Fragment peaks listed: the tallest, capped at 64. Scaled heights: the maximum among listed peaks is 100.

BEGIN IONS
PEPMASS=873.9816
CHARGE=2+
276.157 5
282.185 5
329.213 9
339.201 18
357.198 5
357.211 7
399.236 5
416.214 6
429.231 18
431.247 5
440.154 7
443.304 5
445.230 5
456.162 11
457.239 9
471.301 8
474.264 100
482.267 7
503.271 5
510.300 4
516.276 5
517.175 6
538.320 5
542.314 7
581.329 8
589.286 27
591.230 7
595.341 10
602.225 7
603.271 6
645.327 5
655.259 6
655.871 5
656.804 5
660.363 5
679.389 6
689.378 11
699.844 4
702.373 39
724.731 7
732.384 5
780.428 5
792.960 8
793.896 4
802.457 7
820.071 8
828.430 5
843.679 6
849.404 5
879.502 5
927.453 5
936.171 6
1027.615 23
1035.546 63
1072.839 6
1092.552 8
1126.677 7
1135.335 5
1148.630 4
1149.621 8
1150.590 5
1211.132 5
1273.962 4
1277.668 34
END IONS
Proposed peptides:
1. AVSVIELYGILDPTTR, probability 90%
Precursor mass error: -4.4 ppm
Share of listed intensity explained: 52%
Bond coverage: 7 of 15
Source protein: Dynein, axonemal, heavy chain 10 (Dnah10, D3YYQ8)
Location: 2266-2281
Taxon: Mus musculus
Stretches of unproven order: A1-V4, Y8-I10, P13-R16
Fragment assignments:
- 329.213: a4
- 339.201: b4-H2O
- 357.211: b4
- 429.231: internal SVIE
- 457.239: y4-NH3
- 474.264: y4
- 581.329: b6-H2O
- 589.286: y5
- 702.373: y6
- 780.428: y14-NH3^2
- 1035.546: y9
- 1148.630: y10
- 1277.668: y11

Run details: The sample material stems from Mus musculus. Sample details: material: sperm from caudal epididymis; time: 8 weeks old; multiplexed genotypes: Tmem232 knockout and wild type. enzyme=trypsin. Recorded on timsTOF Pro. The peak lists were processed by MaxQuant, which moves fragments of known charge to their 1+ m/z.